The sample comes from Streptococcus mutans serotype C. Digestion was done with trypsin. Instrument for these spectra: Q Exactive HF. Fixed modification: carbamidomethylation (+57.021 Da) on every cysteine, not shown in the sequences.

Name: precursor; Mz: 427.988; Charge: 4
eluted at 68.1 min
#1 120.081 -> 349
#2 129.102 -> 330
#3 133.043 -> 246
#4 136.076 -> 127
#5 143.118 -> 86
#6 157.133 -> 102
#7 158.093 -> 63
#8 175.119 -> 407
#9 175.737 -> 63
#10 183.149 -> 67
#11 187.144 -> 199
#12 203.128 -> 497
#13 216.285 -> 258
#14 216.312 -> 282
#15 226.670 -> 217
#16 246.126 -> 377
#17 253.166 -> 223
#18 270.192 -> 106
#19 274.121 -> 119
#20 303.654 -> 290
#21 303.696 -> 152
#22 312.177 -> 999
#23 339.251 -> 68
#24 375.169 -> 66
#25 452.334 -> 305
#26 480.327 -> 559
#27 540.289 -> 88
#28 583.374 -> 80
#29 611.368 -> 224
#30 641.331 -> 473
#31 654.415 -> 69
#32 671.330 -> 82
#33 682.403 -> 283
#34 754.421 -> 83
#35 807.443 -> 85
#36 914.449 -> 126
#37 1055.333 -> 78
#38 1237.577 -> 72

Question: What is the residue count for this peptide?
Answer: Its length is 14 residues.

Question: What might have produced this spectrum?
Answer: IRPIMALCLTIDHR
Estimated confidence: firm

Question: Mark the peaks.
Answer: 133.043 is Imm-C(cam), 158.093 is y1-NH3, 175.119 is y1, 246.126 is LC-CO internal, 253.166 is b2-NH3, 270.192 is b2, 274.121 is LC internal, 312.177 is y2, 339.251 is a3, 375.169 is CLT internal, 452.334 is a4, 480.327 is b4, 540.289 is y4, 583.374 is a5, 611.368 is b5, 641.331 is y5, 654.415 is a6, 682.403 is b6, 754.421 is y6, 914.449 is y7

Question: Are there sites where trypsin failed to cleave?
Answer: No, none.

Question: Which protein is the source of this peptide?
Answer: Dihydrolipoamide acetyltransferase component of pyruvate dehydrogenase complex (IGS65_008300, A0AAX1K1P2), residues 416 to 429.

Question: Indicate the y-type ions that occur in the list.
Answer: y1, y2, y4, y5, y6 and y7.

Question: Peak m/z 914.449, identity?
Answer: It is y7 at m/z 914.449: the last 7 residues (CLTIDHR), charge 1+.